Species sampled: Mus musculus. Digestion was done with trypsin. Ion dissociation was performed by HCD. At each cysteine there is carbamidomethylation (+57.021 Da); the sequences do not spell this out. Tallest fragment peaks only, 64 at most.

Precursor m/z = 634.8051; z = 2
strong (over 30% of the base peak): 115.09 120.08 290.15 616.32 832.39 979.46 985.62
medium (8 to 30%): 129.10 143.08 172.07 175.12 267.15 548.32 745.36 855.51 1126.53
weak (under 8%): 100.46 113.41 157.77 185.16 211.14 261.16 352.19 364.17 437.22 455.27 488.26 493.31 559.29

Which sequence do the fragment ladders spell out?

Precursor record: m/z 634.8051 | charge 2+ | neutral mass 1267.596 Da.

For the y series, read from the C-terminus and start from water plus a proton (19.018):
y1 175.12: +156.10 = R
y(n) 488.26: +313.14 = an open gap
y(n) 559.29: +71.03 = A
y(n) 616.32: +57.03 = G
y(n) 745.36: +129.04 = E
y(n) 832.39: +87.03 = S
y(n) 979.46: +147.07 = F
y(n) 1126.53: +147.07 = F
Whole peptide (MH+) minus the last y ion: 142.07 = a mass that would fit A + A

Reading the b ions from the N-terminus, with a proton (1.007) as the start:
b(n) 143.08: +142.07 = a mass that would fit A + A
b(n) 290.15: +147.07 = F
b(n) 437.22: +147.07 = F

What the steps support is [gap 142.07]FFSEGA[gap 313.14]R; they leave the rest open.

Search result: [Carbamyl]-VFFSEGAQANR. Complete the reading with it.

- [Carbamyl]-V: calculated 142.074, observed 142.07
- QAN: calculated 313.139, observed 313.14
The peptide's calculated mass is 1267.595 Da.

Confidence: high, 85%
Assigned peaks: 175.12 (y_1) | 488.26 (y_4) | 559.29 (y_5) | 616.32 (y_6) | 745.36 (y_7) | 832.39 (y_8) | 979.46 (y_9) | 1126.53 (y_10) | 143.08 (b_1) | 290.15 (b_2) | 437.22 (b_3) | 115.09 (a_1) | 120.08 (imm(F))